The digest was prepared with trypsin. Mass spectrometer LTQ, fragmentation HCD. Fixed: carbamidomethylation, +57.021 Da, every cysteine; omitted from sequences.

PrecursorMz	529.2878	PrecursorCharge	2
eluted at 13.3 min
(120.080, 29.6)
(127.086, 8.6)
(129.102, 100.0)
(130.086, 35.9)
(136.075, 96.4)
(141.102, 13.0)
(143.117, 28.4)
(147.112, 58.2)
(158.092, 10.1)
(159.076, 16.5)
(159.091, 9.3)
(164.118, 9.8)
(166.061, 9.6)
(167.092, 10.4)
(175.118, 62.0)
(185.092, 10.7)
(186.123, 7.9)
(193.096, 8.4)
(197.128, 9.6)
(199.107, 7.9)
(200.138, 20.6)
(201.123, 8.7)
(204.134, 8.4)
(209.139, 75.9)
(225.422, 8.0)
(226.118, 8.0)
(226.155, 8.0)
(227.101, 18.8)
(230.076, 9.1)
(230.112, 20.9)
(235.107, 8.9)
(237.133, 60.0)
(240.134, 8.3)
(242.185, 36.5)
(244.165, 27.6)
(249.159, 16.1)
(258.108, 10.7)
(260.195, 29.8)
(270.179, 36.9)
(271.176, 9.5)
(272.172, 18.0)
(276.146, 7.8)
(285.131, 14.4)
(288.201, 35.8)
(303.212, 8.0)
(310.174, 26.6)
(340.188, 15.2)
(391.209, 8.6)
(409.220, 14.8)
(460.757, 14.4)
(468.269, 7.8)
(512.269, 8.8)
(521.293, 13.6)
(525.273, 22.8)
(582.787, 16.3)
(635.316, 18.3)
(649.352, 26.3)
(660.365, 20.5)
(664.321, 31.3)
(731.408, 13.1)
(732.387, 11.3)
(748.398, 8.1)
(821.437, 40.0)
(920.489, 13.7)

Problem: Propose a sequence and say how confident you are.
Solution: HVTAPEIYK
Posterior probability: 0.99

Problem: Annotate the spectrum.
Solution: 147.112 [y(1)] | 310.174 [y(2)] | 649.352 [y(5)] | 821.437 [y(7)] | 460.757 [y(8)++] | 237.133 [b(2)] | 409.220 [b(4)] | 635.316 [b(6)] | 748.398 [b(7)] | 129.102 [y(1)-H2O] | 130.086 [y(1)-NH3] | 391.209 [b(4)-H2O] | 209.139 [a(2)] | 340.188 [PEI internal] | 136.075 [imm. Y]

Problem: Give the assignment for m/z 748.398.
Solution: At m/z 748.398: b(7), corresponding to the first 7 residues (HVTAPEI), charge 1+.

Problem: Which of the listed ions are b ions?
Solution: b2, b4, b6 and b7.